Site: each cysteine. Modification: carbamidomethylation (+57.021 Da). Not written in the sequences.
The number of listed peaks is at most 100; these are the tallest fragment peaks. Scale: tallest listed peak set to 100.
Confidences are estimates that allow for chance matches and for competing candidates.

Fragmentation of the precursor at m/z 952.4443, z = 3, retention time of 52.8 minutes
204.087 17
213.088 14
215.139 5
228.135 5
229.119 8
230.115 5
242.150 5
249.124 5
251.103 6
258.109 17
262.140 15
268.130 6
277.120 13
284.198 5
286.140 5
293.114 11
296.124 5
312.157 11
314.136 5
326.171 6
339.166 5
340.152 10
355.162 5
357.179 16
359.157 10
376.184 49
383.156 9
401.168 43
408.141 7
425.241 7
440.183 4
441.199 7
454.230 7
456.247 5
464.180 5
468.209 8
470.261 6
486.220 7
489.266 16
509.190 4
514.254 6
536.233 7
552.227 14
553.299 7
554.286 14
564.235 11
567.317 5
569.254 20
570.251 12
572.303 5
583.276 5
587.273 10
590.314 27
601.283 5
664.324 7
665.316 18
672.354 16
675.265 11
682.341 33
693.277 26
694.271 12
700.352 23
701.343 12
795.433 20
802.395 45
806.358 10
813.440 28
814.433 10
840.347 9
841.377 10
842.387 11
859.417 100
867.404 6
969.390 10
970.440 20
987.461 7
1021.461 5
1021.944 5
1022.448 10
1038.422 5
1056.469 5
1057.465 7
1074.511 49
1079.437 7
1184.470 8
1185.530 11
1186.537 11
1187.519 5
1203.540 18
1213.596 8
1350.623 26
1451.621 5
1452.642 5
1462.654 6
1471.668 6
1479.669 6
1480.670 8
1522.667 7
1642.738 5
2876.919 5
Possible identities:
1) QEVETILPSTDYEFESQGPDTINDK, near certain, 99%
Chemical formula: C123H187N29O49; Theoretical neutral mass: 2854.3032 Da; Mass error: +2.7 ppm; Explained intensity: 71%; Organism: Galleria mellonella; Precursor neutral mass: 2854.311 Da; Stretches of unproven order: Q1-E2, P8-D11, P19-D20, D24-K25
Peak annotations:
y8 859.417
y10 1074.511
y3 376.184
y7 802.395
int(PSTD) 401.168
b6-H2O 682.341
b7 813.440
y5 590.314
int(PSTDYE) 693.277
y12 1350.623
b6 700.352
b7-H2O 795.433
b5-H2O 569.254
y9-NH3 970.440
y11 1203.540
b2 258.109
b3 357.179
y4 489.266
a6 672.354
y2 262.140
int(PD) 213.088
int(EF) 277.120
b5-NH3 570.251
int(PSTDY) 564.235
int(YE) 293.114
y11-NH3 1186.537
y8-NH3 842.387
y18^2 13C 1022.448
b5 587.273
y3-NH3 359.157
b3-NH3 340.152
y13 13C 1480.670
int(EV) 229.119
b4-H2O 468.209
b11 1213.596
y10-NH3 1057.465
int(DYE) 408.141
b4 486.220
y9 987.461
y13-NH3 1462.654
int(PST-H2O) 268.130
y13 1479.669
int(TI) 215.139
int(EF-CO) 249.124
y18^2 1021.944
int(PDT) 314.136
int(PDT-H2O) 296.124
int(PST) 286.140
y5-H2O 572.303
int(IN) 228.135
y14 1642.738
a2 230.115
b3-H2O 339.166
int(TDYE) 509.190
int(YEF) 440.183

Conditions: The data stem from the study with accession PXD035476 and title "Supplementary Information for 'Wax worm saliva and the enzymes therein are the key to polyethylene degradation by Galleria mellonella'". The origin of the sample is Galleria mellonella. The study asks whether wax worm (Galleria mellonella larva) saliva and its enzymes oxidize and depolymerize polyethylene. Saliva proteins were profiled by shotgun proteomics, and fractions from size exclusion and ion exchange chromatography were analysed to narrow down candidate oxidases. Recorded for this sample: material: saliva; time: larva; medium: beeswax. Enzyme: trypsin. The measurements were made on Q Exactive HF.